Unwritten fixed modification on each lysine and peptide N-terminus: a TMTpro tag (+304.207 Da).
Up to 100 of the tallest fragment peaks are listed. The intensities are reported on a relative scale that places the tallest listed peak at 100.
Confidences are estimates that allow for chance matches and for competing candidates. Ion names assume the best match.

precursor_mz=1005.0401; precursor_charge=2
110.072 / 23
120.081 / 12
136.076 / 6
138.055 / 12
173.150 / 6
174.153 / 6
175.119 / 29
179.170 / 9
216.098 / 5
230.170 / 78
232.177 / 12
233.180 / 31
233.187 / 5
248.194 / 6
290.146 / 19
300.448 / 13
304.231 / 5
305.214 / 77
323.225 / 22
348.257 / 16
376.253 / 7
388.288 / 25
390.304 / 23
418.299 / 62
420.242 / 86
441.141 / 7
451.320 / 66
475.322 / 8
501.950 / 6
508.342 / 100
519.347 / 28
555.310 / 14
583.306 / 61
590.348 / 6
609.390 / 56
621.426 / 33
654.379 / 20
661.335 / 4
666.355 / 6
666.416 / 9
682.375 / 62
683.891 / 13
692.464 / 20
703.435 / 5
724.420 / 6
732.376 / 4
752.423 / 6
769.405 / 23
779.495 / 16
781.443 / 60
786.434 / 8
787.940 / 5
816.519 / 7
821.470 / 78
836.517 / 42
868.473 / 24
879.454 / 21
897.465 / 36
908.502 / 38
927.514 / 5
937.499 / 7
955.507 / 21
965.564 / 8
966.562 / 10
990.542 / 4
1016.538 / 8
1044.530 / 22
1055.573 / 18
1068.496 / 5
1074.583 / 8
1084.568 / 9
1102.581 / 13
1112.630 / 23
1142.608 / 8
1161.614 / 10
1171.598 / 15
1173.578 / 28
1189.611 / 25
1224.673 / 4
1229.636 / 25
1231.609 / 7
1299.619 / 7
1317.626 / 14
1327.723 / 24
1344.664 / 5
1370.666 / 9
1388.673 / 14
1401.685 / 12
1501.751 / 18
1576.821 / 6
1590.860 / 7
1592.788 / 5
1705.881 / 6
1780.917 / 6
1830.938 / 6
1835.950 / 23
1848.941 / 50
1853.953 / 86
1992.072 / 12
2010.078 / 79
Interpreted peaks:
y1: 451.320
y2: 508.342
y3: 621.426
y4: 692.464
y5: 779.495
y6: 836.517
y7: 965.564
y8: 1112.630
y10: 1327.723
b1: 420.242
b2: 583.306
b3: 682.375
b4: 769.405
b5: 897.465
b6: 1044.530
b7: 1173.578
b9: 1317.626
b10: 1388.673
b11: 1501.751
b5-H2O: 879.454
b9-H2O: 1299.619
b10-H2O: 1370.666
a2: 555.310
a3: 654.379
a6: 1016.538
internal GSA: 216.098
imm(F): 120.081
imm(Y): 136.076
cleaved tag: 305.214
Peptide: DYVSQFEGSALGK
Chance of being right: 0.90
Alternative assignments: -
PTMs: only the fixed ones | Formula: C78[13C]14H143N17[15N]4O28 | Calculated mass: 2008.0763 Da | Precursor error: -5.3 ppm | Cleavages seen: 12 of 12 | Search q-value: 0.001 | From protein: Apolipoprotein A-I (APOA1, P02647) | Residues: 52-64 | Species: Homo sapiens | Neutral mass: 2008.066 Da | Order taken from the database: none

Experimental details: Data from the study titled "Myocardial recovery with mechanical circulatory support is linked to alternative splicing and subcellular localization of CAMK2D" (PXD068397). The sample comes from Homo sapiens. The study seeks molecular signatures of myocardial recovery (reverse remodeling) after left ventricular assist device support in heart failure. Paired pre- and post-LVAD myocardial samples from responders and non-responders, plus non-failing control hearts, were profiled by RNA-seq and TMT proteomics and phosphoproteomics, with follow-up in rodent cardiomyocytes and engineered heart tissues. The proteins were cleaved with trypsin. The mass spectrometer used for acquisition was Q Exactive HF-X. Multiply charged fragments may be listed at their singly charged m/z, since the data were charge-deconvoluted.